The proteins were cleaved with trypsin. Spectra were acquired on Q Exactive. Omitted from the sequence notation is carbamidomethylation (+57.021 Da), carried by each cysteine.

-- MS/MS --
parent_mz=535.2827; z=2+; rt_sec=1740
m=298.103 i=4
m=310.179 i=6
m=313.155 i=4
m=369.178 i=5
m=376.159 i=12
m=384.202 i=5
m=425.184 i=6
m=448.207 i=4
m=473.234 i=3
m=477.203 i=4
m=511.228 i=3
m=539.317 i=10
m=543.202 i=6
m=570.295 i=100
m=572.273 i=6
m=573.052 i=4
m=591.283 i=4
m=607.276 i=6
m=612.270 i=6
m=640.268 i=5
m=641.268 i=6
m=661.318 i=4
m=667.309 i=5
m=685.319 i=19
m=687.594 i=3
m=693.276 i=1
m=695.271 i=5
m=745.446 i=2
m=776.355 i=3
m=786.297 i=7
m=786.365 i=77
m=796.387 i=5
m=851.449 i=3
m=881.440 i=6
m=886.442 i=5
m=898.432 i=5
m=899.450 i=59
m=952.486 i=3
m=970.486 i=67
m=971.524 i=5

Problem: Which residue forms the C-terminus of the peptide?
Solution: That is lysine (K).

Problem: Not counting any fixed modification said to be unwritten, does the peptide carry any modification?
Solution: No modification to report.

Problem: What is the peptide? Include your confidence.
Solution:
- VAITDPYYK (99%)

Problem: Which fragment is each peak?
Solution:
310.179  y2
473.234  y3
570.295  y4
685.319  y5
786.365  y6
899.450  y7
970.486  y8
667.309  y5-H2O
881.440  y7-H2O

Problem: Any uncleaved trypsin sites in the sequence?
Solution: Zero.